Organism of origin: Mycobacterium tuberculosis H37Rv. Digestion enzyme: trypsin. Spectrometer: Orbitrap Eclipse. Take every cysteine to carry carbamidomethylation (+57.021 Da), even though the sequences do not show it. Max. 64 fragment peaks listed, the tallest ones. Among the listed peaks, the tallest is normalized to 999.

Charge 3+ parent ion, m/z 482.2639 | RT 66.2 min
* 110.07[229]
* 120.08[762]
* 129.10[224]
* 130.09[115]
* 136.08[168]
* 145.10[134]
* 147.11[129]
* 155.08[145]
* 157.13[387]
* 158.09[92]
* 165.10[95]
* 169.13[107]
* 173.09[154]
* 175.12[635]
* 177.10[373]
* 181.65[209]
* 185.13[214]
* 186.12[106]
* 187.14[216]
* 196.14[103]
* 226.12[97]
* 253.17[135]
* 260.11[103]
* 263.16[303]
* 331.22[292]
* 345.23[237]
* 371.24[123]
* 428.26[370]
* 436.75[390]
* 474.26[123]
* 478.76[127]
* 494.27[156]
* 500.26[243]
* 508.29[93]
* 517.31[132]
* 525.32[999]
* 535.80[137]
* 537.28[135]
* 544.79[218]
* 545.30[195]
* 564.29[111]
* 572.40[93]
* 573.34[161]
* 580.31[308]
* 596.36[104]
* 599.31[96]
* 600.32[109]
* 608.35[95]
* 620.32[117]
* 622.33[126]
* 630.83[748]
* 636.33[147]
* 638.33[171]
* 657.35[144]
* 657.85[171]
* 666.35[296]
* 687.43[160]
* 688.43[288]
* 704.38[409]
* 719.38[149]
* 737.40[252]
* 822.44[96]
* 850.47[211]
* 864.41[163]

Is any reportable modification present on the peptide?
Nope.

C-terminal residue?
Residue: arginine (R).

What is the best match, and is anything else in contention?
LATATDLAELDRR [high, 99%]

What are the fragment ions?
157.13 a2; 158.09 y1-17; 175.12 y1; 185.13 b2; 331.22 y2; 436.75 y7^2; 494.27 y8^2; 544.79 y9^2; 580.31 y10^2; 630.83 y11^2; 657.35 y12-18^2; 657.85 y12-18^2+i; 666.35 y12^2
Probably mixed in: GSGVHVTVLAPGPVR, charge 3, m/z 482.61; its peaks: 371.24 y3; 428.26 y4; 525.32 y5; 537.28 b6; 596.36 y6; 638.33 b7; 737.40 b8